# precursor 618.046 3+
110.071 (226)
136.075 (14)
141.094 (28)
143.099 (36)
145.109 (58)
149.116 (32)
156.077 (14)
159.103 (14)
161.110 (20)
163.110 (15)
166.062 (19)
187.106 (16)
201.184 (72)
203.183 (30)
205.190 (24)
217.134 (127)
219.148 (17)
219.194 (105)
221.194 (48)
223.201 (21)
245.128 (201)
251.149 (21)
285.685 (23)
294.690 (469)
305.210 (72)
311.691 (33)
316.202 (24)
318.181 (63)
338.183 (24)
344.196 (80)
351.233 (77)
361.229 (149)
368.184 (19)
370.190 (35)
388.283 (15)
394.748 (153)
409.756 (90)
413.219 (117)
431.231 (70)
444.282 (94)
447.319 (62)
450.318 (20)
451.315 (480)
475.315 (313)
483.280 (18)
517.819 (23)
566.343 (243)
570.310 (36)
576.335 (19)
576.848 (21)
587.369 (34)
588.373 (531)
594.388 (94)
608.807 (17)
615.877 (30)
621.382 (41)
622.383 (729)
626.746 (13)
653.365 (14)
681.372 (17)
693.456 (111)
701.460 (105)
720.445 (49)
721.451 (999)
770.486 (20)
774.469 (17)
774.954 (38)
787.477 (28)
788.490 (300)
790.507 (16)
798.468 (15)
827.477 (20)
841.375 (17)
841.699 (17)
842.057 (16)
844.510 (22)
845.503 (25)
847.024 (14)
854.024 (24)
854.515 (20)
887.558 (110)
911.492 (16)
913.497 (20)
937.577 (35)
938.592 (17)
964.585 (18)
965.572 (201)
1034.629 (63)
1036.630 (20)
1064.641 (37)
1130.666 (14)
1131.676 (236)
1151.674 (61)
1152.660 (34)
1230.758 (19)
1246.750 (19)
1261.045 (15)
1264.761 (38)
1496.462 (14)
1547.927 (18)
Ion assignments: 110.071 (imm(H)); 187.106 (int. VS); 217.134 (int. PF-CO); 245.128 (int. PF); 251.149 (int. LH); 294.690 (y2++); 305.210 (intact tag); 338.183 (int. SLH); 344.196 (int. FVP); 351.233 (y3++); 394.748 (y4++); 444.282 (y5++); 447.319 (a2); 451.315 (y1); 475.315 (b2); 517.819 (y6++); 566.343 (y7++); 588.373 (y2); 594.388 (a3); 615.877 (y8++); 622.383 (b3); 681.372 (int. PFVSLH); 693.456 (a4); 701.460 (y3); 721.451 (b4); 770.486 (y4-H2O); 788.490 (y4); 887.558 (y5); 937.577 (a6); 965.572 (b6); 1034.629 (y6); 1064.641 (b7); 1131.676 (y7); 1151.674 (b8); 1230.758 (y8); 1246.750 (b9-H2O); 1264.761 (b9)
Leading candidate: [+304.2054]-GLFVPFVSLHK[+304.2054] [high]
Modifications: an iTRAQ 8-plex tag on the N-terminus and an iTRAQ 8-plex tag on K11
Formula: C76[13C]14H142N20[15N]2O19
Calculated monoisotopic mass: 1851.1232 Da
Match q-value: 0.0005
Protein's organism: Phaeodactylum tricornutum
Stretches of unproven order: G1-L2

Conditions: The sample originates from Phaeodactylum tricornutum. Sample conditions: material: cells. Digestion enzyme: trypsin. MS instrument: LTQ Orbitrap Velos.